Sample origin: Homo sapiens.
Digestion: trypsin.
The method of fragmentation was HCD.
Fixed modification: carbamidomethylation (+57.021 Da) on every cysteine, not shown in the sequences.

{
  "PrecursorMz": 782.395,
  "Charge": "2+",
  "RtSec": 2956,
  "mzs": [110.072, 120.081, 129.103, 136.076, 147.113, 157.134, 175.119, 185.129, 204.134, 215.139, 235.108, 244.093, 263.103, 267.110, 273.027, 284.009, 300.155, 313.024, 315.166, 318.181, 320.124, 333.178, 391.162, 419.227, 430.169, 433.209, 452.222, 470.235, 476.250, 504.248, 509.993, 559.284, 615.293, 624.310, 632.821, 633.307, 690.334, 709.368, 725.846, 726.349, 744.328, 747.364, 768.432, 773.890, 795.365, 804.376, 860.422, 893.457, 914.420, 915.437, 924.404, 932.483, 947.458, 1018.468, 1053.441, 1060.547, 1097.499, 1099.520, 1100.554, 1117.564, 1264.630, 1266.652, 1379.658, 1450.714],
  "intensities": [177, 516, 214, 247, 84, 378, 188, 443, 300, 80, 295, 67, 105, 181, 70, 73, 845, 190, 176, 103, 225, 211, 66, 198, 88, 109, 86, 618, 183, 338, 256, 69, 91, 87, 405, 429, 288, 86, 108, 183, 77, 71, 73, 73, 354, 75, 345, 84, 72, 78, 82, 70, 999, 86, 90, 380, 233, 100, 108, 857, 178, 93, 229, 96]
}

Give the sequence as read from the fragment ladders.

From precursor m/z 782.395 and charge 2+, the neutral mass comes to 1562.775 Da.

Take water plus a proton (19.018) as the start and read the y series from the C-terminus:
y1 147.113: +128.095 = K
y2 204.134: +57.021 = G
y3 333.178: +129.044 = perhaps E
y4 470.235: +137.057 = H
y? 860.422: +390.187 = unidentified residues
y? 947.458: +87.036 = S
y? 1060.547: +113.089 = L/I
y? 1117.564: +57.017 = G
y? 1264.630: +147.066 = F
y? 1379.658: +115.028 = D
The whole peptide (MH+) lies 184.12 above the last y ion, matching a gap that fits A + L/I (order open)

Series: b; read from: N-terminus; start: a proton (1.007):
b2 185.129: +184.122 = a gap that fits A + L/I (order open)
b3 300.155: +115.026 = D
b5 504.248: +204.093 = a gap that fits F + G (order open)

From these steps alone: <184.122>DFGLS<390.187>H<129.044>GK. I and L are not distinguished.

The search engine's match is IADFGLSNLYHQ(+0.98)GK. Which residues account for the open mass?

The gap of 184.122 is IA, calculated 184.121.
The gap of 390.187 is NLY, calculated 390.190.
The gap of 129.044 is Q(+0.98), calculated 129.043.
Calculated mass 1562.773 Da; observed 1562.775 Da.

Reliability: secure
Peak assignments:
110.07: immonium H
120.08: immonium F
129.10: y1-H2O
136.08: immonium Y
147.11: y1
157.13: a2
185.13: b2
204.13: y2
235.11: DF-CO internal
263.10: DF internal
267.11: HQ(+0.98) internal
300.16: b3
315.17: y3-H2O
318.18: FGL internal
320.12: DFG internal
333.18: y3
391.16: ADFG internal
430.17: YHQ(+0.98) internal
433.21: DFGL internal
452.22: y4-H2O
470.24: y4
476.25: a5
504.25: b5
559.28: y10++
624.31: y11-NH3++
632.82: y11++
690.33: y12++
725.85: y13++
726.35: y13++ M+1
773.89: p-NH3++
860.42: y7
947.46: y8
1060.55: y9
1117.56: y10
1264.63: y11
1379.66: y12